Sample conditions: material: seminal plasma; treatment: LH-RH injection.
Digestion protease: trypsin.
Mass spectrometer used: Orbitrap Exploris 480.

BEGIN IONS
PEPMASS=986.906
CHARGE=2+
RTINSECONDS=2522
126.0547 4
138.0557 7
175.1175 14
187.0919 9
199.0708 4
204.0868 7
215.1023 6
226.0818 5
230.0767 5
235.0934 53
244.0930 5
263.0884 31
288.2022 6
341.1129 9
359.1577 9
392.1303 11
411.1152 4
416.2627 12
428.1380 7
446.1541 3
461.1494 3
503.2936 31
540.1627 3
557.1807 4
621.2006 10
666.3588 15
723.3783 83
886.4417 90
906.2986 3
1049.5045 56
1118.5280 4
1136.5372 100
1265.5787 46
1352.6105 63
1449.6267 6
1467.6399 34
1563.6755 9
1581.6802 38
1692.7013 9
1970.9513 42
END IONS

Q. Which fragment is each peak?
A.
ion	m/z
y1+	175.1175
int. EN-H2O	226.0818
int. ND	230.0767
a2+	235.0934
int. EN	244.0930
b2+	263.0884
y2+	288.2022
b3+	392.1303
y4+	416.2627
int. ENDS	446.1541
y5+	503.2936
b5+	621.2006
y6+	666.3588
y7+	723.3783
y8+	886.4417
b8-H2O+	906.2986
y9+	1049.5045
y10-H2O+	1118.5280
y10+	1136.5372
y11+	1265.5787
y12+	1352.6105
y13-H2O+	1449.6267
y13+	1467.6399
y14-H2O+	1563.6755
y14+	1581.6802
y15-H2O+	1692.7013

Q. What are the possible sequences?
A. C(mmts)LENDSESYYGYSGALR (confidence 0.99)

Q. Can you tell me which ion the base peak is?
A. The peak at m/z 1136.5372 belongs to y10+, i.e. the last 10 residues (SYYGYSGALR), charge 1+.

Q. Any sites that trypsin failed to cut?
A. No missed cleavages.

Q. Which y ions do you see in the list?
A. y1, y2, y4, y5, y6, y7, y8, y9, y10, y11, y12, y13 and y14.

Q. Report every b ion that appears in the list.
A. b2, b3 and b5.